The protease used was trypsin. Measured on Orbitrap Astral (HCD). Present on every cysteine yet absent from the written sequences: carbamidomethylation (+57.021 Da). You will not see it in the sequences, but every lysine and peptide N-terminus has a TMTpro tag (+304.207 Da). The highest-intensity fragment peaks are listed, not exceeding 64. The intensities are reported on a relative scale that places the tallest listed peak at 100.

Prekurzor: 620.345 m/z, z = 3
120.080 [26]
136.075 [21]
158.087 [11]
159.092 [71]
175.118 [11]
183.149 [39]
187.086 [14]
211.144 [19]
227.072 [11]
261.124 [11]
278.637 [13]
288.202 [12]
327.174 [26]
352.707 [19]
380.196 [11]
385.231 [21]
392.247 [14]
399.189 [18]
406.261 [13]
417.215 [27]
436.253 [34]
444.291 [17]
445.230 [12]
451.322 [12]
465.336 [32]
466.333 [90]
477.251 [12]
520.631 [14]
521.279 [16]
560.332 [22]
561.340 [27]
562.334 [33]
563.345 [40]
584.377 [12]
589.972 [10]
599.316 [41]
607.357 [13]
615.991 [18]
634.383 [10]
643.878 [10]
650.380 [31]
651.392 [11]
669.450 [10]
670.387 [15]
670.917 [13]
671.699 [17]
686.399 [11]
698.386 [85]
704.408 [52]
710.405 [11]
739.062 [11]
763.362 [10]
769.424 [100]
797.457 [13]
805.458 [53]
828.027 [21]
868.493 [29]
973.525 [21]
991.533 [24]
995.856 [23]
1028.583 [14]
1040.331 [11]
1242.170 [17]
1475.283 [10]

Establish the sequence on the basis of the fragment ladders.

The precursor is at m/z 620.345, its charge is 3+, and its neutral mass is 1858.013 Da.

Series: y; read from: C-terminus; start: water plus a proton (19.018):
y1 175.118: +156.100 = R
y2 288.202: +113.084 = L/I
y ion 444.291: +156.089 = a gap, perhaps R, or G + V
y ion 607.357: +163.066 = Y
y ion 704.408: +97.051 = P
y ion 805.458: +101.050 = T
y ion 991.533: +186.075 = W
Gap between the last y ion and the whole peptide (MH+): 867.49 = residues not identified by this step

b-ion ladder, read starting at the N-terminus, from a single proton (1.007):
b1 436.253: +435.246 = M with the terminal +304.21
b2 599.316: +163.063 = Y
b3 698.386: +99.070 = V
b4 769.424: +71.038 = A
b5 868.493: +99.069 = V

Putting the steps together: MYVAVWTPY<gap 156.089>LR. This is not a full sequence. Read L as L or I.

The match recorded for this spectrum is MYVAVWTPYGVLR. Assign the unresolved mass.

GV weighs 156.090, for the gap of 156.089.
The whole peptide comes to 1858.014 Da, against 1858.013 measured.

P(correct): 0.99
Annotation:
ion	m/z
imm. Y	136.075
imm. W	159.092
y1	175.118
internal-PY	261.124
y2	288.202
y6^2+	352.707
internal-PYGV	417.215
b1	436.253
y4	444.291
b2	599.316
y5	607.357
a3	670.387
b3	698.386
y6	704.408
b4	769.424
y7	805.458
b5	868.493
y8-18	973.525
y8	991.533